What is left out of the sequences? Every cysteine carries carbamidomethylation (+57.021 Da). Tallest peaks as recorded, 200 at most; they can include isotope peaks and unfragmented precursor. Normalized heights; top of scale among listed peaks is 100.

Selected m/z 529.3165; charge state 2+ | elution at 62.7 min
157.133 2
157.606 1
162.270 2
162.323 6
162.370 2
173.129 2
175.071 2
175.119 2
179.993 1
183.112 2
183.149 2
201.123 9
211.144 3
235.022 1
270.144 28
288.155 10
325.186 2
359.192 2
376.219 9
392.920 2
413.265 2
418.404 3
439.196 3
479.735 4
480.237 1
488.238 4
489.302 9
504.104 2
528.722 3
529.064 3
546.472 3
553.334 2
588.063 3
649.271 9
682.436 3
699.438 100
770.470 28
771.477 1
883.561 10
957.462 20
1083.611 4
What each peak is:
376.219  y3 +TQK
489.302  y4 +L
699.438  y6 +PL
770.470  y7 +A
883.561  y8 +L
175.071  b2 +SS
288.155  b3 +L
359.192  b4 +A
270.144  b3-H2O
173.129  int SL-CO
183.112  int SL-H2O
183.149  int PL-CO
201.123  int SL
211.144  int PL
553.334  int PLLTQ
771.477  y7 M+1
Candidate peptides:
1) SSLAPLLTQK (almost certain, 99%)
Elemental formula: C47H84N12O15; Monoisotopic mass: 1056.6179 Da; Precursor mass error: +0.5 ppm; Share of listed intensity explained: 71%; Cleavages seen: 5 of 9; Source protein: Ribosomal protein S6 kinase delta-1 (rps6kc1, A0A6P6RP06); Observed mass: 1056.618 Da

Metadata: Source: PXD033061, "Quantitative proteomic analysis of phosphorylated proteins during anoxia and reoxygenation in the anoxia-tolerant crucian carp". The biological source of the sample is Carassius carassius. Conditions of this sample: material: brain; extract: phosphopeptides (TiO2 enrichment). The sample was digested using trypsin. Spectra were acquired on Q Exactive.